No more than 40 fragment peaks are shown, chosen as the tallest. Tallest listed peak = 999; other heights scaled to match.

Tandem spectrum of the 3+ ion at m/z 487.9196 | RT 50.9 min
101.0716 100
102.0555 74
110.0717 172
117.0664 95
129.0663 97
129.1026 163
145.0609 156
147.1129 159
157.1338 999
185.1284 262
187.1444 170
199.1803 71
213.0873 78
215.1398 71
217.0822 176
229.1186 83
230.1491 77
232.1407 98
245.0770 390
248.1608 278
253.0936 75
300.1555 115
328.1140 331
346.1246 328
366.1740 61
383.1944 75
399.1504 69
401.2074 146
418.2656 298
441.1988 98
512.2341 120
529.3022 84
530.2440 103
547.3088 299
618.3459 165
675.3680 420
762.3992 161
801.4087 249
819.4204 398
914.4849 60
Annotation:
147.11  y1 +K
248.16  y2 +T
418.27  y4 +GL
547.31  y5 +E
618.35  y6 +A
675.37  y7 +G
762.40  y8 +S
819.42  y9 +G
185.13  b2 +AL
300.16  b3 +D
530.24  b5 +ET
129.10  y1-H2O
230.15  y2-H2O
529.30  y5-H2O
801.41  y9-H2O
401.21  y9-H2O++
512.23  b5-H2O
157.13  a2
101.07  internal GA-CO
117.07  internal GS-CO
129.07  internal GA
145.06  internal GS
187.14  internal TL-CO
215.14  internal TL
217.08  internal DE-CO
229.12  internal LD
245.08  internal DE
328.11  internal DET-H2O
346.12  internal DET
102.06  imm(E)
Match: ALDETLGSGAEGLTK (near certain, 99%)
Precursor error: +0.8 ppm | Share of listed intensity explained: 88% | Bond coverage: 11 of 14 | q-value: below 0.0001 | Protein: Small ribosomal subunit protein uS2 (rpsB, A1B8E9) | Taxon: Paracoccus denitrificans | Neutral mass: 1460.737 Da

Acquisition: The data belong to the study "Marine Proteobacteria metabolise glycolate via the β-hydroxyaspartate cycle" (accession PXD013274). Sample from Paracoccus denitrificans PD1222. The sample: strain: PD1222; material: cells; time: mid-exponential phase; extract: SDS lysate, tryptic peptides (SP3). Proteins were cut into peptides with trypsin. Acquisition instrument: Q Exactive.